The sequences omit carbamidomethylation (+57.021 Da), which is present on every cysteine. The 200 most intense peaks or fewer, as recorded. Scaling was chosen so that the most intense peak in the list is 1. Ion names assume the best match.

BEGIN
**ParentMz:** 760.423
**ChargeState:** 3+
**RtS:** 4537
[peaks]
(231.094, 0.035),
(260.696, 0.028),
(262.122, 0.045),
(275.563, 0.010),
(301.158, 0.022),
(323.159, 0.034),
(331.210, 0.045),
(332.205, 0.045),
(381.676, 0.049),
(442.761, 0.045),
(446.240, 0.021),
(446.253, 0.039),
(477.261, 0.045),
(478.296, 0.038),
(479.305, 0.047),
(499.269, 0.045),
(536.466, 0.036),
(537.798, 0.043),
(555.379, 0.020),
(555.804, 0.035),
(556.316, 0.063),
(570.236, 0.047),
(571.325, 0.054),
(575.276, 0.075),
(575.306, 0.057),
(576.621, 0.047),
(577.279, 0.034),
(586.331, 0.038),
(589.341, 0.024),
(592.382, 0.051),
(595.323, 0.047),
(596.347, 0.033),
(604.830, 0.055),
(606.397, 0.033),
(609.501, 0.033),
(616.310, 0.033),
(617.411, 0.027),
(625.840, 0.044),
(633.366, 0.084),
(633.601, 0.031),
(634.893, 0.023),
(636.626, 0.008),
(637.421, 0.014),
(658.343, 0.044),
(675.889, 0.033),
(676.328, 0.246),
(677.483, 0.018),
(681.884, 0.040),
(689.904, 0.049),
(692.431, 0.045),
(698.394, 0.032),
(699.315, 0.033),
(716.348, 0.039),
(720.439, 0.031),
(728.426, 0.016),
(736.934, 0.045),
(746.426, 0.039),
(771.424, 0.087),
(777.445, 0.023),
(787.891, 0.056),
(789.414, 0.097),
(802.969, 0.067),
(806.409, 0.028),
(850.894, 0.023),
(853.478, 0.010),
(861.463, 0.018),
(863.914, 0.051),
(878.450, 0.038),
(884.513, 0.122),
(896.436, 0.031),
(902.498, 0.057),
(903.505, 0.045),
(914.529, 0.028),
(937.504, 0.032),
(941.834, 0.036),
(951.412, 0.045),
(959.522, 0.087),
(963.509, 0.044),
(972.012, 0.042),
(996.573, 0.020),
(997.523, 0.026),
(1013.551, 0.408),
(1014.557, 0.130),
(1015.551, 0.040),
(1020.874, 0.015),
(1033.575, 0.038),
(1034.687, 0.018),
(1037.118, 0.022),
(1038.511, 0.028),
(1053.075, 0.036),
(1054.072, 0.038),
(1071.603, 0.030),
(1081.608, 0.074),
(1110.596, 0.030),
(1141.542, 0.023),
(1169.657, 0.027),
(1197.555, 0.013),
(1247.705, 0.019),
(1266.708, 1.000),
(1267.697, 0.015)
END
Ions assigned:
m/z 331.210: y3+ +GVR
m/z 446.240: y4+ +N(deam)
m/z 575.276: y5+ +E
m/z 676.328: y6+ +T
m/z 789.414: y7+ +I
m/z 902.498: y8+ +I
m/z 959.522: y9+ +G
m/z 1169.657: y11+ +PI
m/z 1266.708: y12+ +P
m/z 658.343: b6+
m/z 771.424: b7+ +L
m/z 884.513: b8+ +I
m/z 442.761: b8++
m/z 1013.551: b9+ +E
m/z 1110.596: b10+ +P
m/z 555.804: b10++
m/z 1053.075: b20++
m/z 595.323: b11-H2O++
m/z 903.505: y8+ isotope
m/z 1014.557: b9+ isotope
Match: KITEADLIEPPIGIITEN(deam)GVR
Certainty: 75%
Other possibilities: KITEADLIEPPIGLITEN(deam)GVR [20%]
Mass alone cannot separate the I and L versions.
Observed mass: 2278.247 Da

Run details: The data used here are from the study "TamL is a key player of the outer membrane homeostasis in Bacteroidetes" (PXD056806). Material from Flavobacterium johnsoniae was analysed. The sample: medium: CYE medium. The protease used was trypsin. The instrument in this experiment was timsTOF Pro.